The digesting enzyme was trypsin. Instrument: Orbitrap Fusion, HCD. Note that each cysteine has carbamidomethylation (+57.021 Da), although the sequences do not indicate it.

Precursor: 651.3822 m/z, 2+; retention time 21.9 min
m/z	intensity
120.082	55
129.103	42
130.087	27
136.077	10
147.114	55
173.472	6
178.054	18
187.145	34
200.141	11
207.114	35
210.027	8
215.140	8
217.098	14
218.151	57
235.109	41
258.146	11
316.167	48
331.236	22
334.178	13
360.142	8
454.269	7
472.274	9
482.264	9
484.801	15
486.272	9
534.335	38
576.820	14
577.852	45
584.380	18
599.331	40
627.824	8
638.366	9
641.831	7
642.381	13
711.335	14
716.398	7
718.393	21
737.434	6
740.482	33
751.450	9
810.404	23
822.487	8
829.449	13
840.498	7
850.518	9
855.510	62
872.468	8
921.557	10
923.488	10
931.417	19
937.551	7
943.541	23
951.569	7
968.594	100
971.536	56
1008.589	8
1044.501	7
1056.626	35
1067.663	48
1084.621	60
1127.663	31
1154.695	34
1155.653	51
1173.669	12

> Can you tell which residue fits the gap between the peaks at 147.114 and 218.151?
A residue mass of 71.037, that of alanine (A), matches the observed gap of 71.037.

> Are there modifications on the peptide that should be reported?
The answer is no.

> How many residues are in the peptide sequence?
It contains 12 residues.

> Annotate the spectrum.
| m/z | ion |
|---|---|
| 120.082 | Imm-F |
| 129.103 | y1-H2O+ |
| 130.087 | y1-NH3+ |
| 147.114 | y1+ |
| 200.141 | y2-H2O+ |
| 207.114 | a2+ |
| 217.098 | b2-H2O+ |
| 218.151 | y2+ |
| 235.109 | b2+ |
| 316.167 | b3-H2O+ |
| 331.236 | y3+ |
| 334.178 | b3+ |
| 484.801 | y9++ |
| 486.272 | b9++ |
| 534.335 | y10++ |
| 577.852 | y11++ |
| 584.380 | y6+ |
| 642.381 | prec-H2O++ |
| 718.393 | b6+ |
| 740.482 | y7+ |
| 855.510 | y8+ |
| 872.468 | b8+ |
| 943.541 | a9+ |
| 951.569 | y9-NH3+ |
| 968.594 | y9+ |
| 971.536 | b9+ |
| 1056.626 | a10+ |
| 1067.663 | y10+ |
| 1084.621 | b10+ |
| 1127.663 | a11+ |
| 1154.695 | y11+ |
| 1155.653 | b11+ |

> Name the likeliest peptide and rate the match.
FSVIDRPGVLAK
Confidence in the match: near certain

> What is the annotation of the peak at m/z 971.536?
m/z 971.536 is due to b9+, that is, the first 9 residues (FSVIDRPGV), charge 1+.

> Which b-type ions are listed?
b2, b3, b6, b8, b9, b10 and b11.